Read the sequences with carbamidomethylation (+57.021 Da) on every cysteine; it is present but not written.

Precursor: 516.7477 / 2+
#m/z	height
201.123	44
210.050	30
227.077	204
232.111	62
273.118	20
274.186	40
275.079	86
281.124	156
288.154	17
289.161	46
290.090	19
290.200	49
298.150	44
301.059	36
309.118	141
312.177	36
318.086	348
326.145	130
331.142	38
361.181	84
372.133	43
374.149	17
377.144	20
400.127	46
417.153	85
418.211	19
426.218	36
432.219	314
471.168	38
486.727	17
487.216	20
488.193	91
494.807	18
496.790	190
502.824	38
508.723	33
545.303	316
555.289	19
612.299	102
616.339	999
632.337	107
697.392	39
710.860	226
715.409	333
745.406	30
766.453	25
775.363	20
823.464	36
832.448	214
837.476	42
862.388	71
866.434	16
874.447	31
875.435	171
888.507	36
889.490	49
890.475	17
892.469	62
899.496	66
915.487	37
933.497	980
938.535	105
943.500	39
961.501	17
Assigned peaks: 361.181 y3 +ADR; 432.219 y4 +A; 545.303 y5 +I; 616.339 y6 +A; 715.409 y7 +V; 875.435 y8 +C; 318.086 b2 +[Carbamyl]-NC; 417.153 b3 +V; 488.193 b4 +A; 273.118 y2-NH3; 697.392 y7-H2O; 301.059 b2-NH3; 400.127 b3-NH3; 471.168 b4-NH3; 290.090 a2; 331.142 internal CVA
Proposed sequence: [Carbamyl]-NCVAIAADR
Confidence: high
Modifications: carbamylation on the N-terminus | Intensity explained: 43% | Protein match: Proteasome subunit beta type-3 (PSMB3, P49720) | Position in protein: 18-26 | Taxon: Homo sapiens | Observed mass: 1031.481 Da

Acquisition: The sample was taken from Homo sapiens. Proteolytic enzyme: trypsin. Peptides were fragmented with HCD.